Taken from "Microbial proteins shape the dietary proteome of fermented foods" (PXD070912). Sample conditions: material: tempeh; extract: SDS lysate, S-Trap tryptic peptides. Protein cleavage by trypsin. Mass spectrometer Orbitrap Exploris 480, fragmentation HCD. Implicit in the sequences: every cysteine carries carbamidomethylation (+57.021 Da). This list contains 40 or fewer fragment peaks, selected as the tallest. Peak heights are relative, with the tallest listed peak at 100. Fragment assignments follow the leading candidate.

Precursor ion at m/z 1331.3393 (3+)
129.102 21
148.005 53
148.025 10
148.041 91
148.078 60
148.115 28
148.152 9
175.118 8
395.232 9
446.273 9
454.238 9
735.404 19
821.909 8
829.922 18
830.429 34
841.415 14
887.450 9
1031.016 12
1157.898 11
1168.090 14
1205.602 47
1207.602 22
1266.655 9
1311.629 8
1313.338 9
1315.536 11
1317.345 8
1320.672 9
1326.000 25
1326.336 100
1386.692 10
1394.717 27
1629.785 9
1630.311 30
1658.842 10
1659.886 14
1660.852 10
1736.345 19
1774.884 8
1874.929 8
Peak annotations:
175.118  y1
446.273  y4
1205.602  y11
1658.842  y15
829.922  y15^2
395.232  b4
735.404  b7
1320.672  y24-H2O^2
1207.602  b22-NH3^2
830.429  y15^2+i
Plausible peptides:
1) LN[Ammonia-loss]ALKPDNRIESEGGLIETWNPNNKPFQCAGVALSR: 0.35
Measured neutral mass: 3990.996 Da